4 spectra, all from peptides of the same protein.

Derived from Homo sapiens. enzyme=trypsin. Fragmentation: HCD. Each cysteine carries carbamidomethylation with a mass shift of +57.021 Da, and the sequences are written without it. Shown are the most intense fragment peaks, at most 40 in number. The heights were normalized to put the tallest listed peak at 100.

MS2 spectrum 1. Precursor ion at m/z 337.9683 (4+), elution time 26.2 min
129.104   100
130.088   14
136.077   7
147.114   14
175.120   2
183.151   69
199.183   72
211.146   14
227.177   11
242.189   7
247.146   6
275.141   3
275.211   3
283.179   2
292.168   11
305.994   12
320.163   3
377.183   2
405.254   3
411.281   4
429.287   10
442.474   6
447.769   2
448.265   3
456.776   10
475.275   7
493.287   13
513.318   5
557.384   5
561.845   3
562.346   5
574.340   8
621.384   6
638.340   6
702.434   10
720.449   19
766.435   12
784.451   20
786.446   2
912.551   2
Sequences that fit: {"LIPIKYKAM[Oxidation]KK": "99%"}
Fragment assignments: 129.104 -> y1-H2O | 130.088 -> y1-NH3 | 136.077 -> imm Y | 147.114 -> y1 | 199.183 -> a2 | 227.177 -> b2 | 247.146 -> y4²⁺ | 275.211 -> y2 | 405.254 -> internal IKY | 429.287 -> y4-CH4SO | 448.265 -> y7-NH3²⁺ | 456.776 -> y7²⁺ | 475.275 -> y4-H2O | 493.287 -> y4 | 513.318 -> y8²⁺ | 557.384 -> y5-CH4SO | 561.845 -> y9²⁺ | 621.384 -> y5 | 720.449 -> y6-CH4SO | 784.451 -> y6 | 912.551 -> y7

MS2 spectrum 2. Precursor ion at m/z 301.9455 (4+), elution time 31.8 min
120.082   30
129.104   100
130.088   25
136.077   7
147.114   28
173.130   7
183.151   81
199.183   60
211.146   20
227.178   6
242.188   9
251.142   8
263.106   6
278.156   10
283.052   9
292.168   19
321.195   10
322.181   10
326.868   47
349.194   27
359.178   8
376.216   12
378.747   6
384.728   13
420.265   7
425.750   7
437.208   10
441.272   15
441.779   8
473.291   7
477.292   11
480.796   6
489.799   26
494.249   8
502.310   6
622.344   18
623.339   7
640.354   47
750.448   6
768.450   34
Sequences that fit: {"LIPIKYKAMK": "99%"}
Fragment assignments: 129.104 -> y1-H2O | 130.088 -> y1-NH3 | 136.077 -> imm Y | 147.114 -> y1 | 183.151 -> internal IP-CO | 199.183 -> a2 | 211.146 -> internal IP | 227.178 -> b2 | 242.188 -> internal IK | 278.156 -> y2 | 292.168 -> internal KY | 326.868 -> y8³⁺ | 349.194 -> y3 | 376.216 -> y6-NH3²⁺ | 384.728 -> y6²⁺ | 420.265 -> internal KYK | 441.272 -> y7²⁺ | 477.292 -> y4 | 489.799 -> y8²⁺ | 494.249 -> internal YKAM | 502.310 -> internal PIKY | 640.354 -> y5 | 768.450 -> y6

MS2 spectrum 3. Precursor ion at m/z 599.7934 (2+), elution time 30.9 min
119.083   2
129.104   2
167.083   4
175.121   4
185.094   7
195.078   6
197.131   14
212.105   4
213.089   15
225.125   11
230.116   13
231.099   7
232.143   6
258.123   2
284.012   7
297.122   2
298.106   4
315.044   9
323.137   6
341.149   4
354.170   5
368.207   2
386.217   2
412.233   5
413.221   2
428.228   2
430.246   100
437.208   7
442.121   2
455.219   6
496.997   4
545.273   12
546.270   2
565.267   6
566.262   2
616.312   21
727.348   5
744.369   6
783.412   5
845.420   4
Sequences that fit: {"[Gln->pyro-Glu]-QLETQADPTGR": "99%"}
Fragment assignments: 175.121 -> y1 | 185.094 -> internal DP-CO | 197.131 -> a2 | 212.105 -> internal TQ-H2O | 213.089 -> internal DP | 225.125 -> b2 | 230.116 -> internal TQ | 231.099 -> internal ET | 232.143 -> y2 | 354.170 -> b3 | 412.233 -> y4-H2O | 413.221 -> y4-NH3 | 430.246 -> y4 | 437.208 -> b4-H2O | 455.219 -> b4 | 545.273 -> y5 | 565.267 -> b5-H2O | 616.312 -> y6 | 727.348 -> y7-NH3 | 744.369 -> y7 | 845.420 -> y8

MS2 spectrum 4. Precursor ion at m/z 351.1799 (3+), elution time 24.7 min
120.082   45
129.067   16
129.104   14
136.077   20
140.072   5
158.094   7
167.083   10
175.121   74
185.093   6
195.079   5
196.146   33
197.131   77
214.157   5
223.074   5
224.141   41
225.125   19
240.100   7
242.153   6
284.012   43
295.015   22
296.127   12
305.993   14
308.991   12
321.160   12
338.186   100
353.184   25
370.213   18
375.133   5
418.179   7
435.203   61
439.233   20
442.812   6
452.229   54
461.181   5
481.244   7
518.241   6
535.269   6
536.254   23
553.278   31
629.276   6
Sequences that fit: {"QLEQTNYR": "99%"}
Fragment assignments: 136.077 -> imm Y | 158.094 -> y1-NH3 | 175.121 -> y1 | 214.157 -> a2 | 224.141 -> b2-H2O | 225.125 -> b2-NH3 | 242.153 -> b2 | 321.160 -> y2-NH3 | 338.186 -> y2 | 353.184 -> b3-H2O | 435.203 -> y3-NH3 | 452.229 -> y3 | 481.244 -> b4-H2O | 535.269 -> y4-H2O | 536.254 -> y4-NH3 | 553.278 -> y4

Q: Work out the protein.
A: Myeloid differentiation primary response protein MyD88 (MYD88, Q99836).

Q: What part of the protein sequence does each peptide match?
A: QLETQADPTGR (63-73), QLEQTNYR (181-188), LIPIKYKAMK (252-261), LIPIKYKAMKK (252-262).

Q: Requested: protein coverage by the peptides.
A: The sequence coverage is 30 of 296 residues, equal to 10%.